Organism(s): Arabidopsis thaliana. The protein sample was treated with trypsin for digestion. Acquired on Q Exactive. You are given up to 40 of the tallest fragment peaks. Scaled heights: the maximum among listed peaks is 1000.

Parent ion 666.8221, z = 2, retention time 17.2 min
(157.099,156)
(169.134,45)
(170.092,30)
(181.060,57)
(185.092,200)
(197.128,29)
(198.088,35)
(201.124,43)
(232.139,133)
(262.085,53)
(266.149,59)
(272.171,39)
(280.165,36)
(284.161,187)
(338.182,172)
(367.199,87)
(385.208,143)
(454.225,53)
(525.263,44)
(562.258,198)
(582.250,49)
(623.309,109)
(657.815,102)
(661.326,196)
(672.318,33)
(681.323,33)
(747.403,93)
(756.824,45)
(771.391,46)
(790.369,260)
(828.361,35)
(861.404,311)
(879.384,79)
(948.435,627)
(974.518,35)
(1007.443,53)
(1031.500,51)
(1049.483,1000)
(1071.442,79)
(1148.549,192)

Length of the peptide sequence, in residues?
Residue count: 13.

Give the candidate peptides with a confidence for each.
1. SPVTSAEVSQDGR: 0.99

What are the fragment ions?
m/z 1049.483: y10
m/z 948.435: y9
m/z 861.404: y8
m/z 790.369: y7
m/z 185.092: b2
m/z 562.258: y5
m/z 661.326: y6
m/z 1148.549: y11
m/z 284.161: b3
m/z 157.099: a2
m/z 385.208: b4
m/z 232.139: y2
m/z 623.309: y12++
m/z 657.815: parent-H2O++
m/z 367.199: b4-H2O
m/z 266.149: b3-H2O
m/z 454.225: b5-H2O
m/z 771.391: b8
m/z 169.134: PV-CO internal
m/z 525.263: b6-H2O
m/z 201.124: VT internal
m/z 672.318: b7
m/z 197.128: PV internal

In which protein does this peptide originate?
Serine-threonine kinase receptor-associated protein (At1g52730, Q9SSS7), residues 188 to 200 (not unique: other genes encoding it, 4).